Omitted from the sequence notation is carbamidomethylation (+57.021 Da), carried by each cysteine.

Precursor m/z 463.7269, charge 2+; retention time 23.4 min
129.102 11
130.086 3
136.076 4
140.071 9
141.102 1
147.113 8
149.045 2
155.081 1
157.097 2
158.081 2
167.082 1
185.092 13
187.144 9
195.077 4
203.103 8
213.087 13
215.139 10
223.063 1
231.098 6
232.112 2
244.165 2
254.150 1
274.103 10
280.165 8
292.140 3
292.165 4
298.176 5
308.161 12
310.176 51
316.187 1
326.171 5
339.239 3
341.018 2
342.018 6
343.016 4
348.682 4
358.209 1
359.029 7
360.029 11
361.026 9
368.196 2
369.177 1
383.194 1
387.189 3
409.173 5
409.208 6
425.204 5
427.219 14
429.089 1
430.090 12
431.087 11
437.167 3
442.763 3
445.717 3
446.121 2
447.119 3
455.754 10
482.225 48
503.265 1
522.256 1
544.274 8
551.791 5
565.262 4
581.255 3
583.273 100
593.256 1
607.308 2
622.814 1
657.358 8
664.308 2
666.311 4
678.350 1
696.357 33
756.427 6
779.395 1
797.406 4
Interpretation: ETITGDYK
Certainty: near certain, 99%
Lower-ranked matches: none close
Calculated mass: 925.4393 Da
Error: -0.0 ppm
Explained intensity: 64%
Cleavages seen: 7 of 7
Measured neutral mass: 925.439 Da
Order not fixed by the main ion series: none
Fragment ions: 147.113 -> y1 +K, 310.176 -> y2 +Y, 425.204 -> y3 +D, 482.225 -> y4 +G, 583.273 -> y5 +T, 292.140 -> y5++, 696.357 -> y6 +I, 348.682 -> y6++, 797.406 -> y7 +T, 231.098 -> b2 +ET, 129.102 -> y1-H2O, 130.086 -> y1-NH3, 292.165 -> y2-H2O, 565.262 -> y5-H2O, 678.350 -> y6-H2O, 779.395 -> y7-H2O, 213.087 -> b2-H2O, 326.171 -> b3-H2O, 427.219 -> b4-H2O, 203.103 -> a2, 316.187 -> a3, 187.144 -> internal-TI-CO, 215.139 -> internal-TI, 274.103 -> internal-TGD, 387.189 -> internal-ITGD, 437.167 -> internal-TGDY, 136.076 -> imm Y

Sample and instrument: Taxon: Dehalococcoides mccartyi CBDB1. Conditions of this sample: strain: CBDB1; material: cells; medium: carbonate-buffered synthetic medium with acetate, hydrogen and 1,2,3-trichlorobenzene. The proteins were cleaved with trypsin.